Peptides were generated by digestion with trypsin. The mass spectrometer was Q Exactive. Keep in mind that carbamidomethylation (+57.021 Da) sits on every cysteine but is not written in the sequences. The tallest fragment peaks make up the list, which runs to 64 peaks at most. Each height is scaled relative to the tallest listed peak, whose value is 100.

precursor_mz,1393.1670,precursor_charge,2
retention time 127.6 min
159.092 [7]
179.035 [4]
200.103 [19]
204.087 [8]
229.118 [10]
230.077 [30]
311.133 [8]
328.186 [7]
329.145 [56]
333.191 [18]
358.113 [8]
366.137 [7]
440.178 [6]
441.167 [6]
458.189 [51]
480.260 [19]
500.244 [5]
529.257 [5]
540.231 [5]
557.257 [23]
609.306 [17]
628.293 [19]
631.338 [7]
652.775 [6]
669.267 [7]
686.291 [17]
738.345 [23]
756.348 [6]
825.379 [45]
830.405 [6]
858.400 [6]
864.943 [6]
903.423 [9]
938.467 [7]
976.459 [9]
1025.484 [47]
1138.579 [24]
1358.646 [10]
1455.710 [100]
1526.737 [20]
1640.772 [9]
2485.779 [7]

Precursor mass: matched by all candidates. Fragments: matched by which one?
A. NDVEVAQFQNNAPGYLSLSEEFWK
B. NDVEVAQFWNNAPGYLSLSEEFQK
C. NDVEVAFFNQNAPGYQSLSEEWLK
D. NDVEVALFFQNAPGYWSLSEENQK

Answer: A (NDVEVAQFQNNAPGYLSLSEEFWK).

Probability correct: 0.90
Peak identities:
1455.71 → y12
329.15 → b3
458.19 → b4
1025.48 → y8
825.38 → y6
230.08 → b2
1138.58 → y9
738.35 → y5
557.26 → b5
1526.74 → y13
480.26 → y3
628.29 → b6
200.10 → int AQ
333.19 → y2
609.31 → y4
229.12 → int VE
1358.65 → y11
1640.77 → y14
903.42 → b8
311.13 → b3-H2O
938.47 → y7
328.19 → int VEV
159.09 → imm. W
441.17 → b4-NH3
756.35 → b7
440.18 → b4-H2O
540.23 → b5-NH3